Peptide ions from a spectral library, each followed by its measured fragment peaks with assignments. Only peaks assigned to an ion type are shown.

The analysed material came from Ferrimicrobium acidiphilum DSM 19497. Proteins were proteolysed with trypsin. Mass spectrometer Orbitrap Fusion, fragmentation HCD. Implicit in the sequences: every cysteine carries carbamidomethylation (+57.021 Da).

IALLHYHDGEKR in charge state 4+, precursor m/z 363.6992
[
{157.1336, 63.5} a2+
{175.1189, 23.7} y1+
{185.1289, 25.7} b2+
{223.1550, 6.9} int LH-CO
{245.1436, 21.1} y4++
{251.1508, 35.6} int LH
{273.1351, 14.6} int HY-CO
{301.1287, 24.6} int HY
{302.6572, 13.6} y5++
{303.2152, 34.3} y2+
{347.8342, 23.7} y8+++
{371.1870, 21.4} y6++
{385.5297, 15.2} y9+++
{414.2122, 15.6} int LHY
{423.2250, 20.6} y10+++
{446.9036, 17.2} y11+++
{452.7208, 18.5} y7++
{489.2779, 33.5} y4+
{512.2457, 9.9} y8-H2O++
{521.2485, 100.0} y8++
{577.7916, 72.9} y9++
{604.3066, 37.2} y5+
{741.3658, 64.7} y6+
{904.4308, 81.3} y7+
]
Estimated probability: 99%

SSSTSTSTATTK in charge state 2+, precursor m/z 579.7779
[
{147.0761, 21.3} a2+
{147.1125, 5.8} y1+
{161.0923, 9.1} int ST-CO
{171.0769, 9.4} int ST-H2O
{175.0712, 37.6} b2+
{189.0856, 6.4} int ST
{244.0925, 13.6} b3-H2O+
{345.1396, 14.2} b4-H2O+
{349.2073, 10.6} y3+
{355.1958, 8.1} y7++
{420.2418, 6.6} y4+
{483.7404, 18.5} y10-H2O++
{521.2987, 13.1} y5+
{608.3273, 31.7} y6+
{709.3760, 58.0} y7+
{796.4072, 100.0} y8+
{897.4555, 48.8} y9+
{984.4859, 58.6} y10+
]
Estimated probability: 99%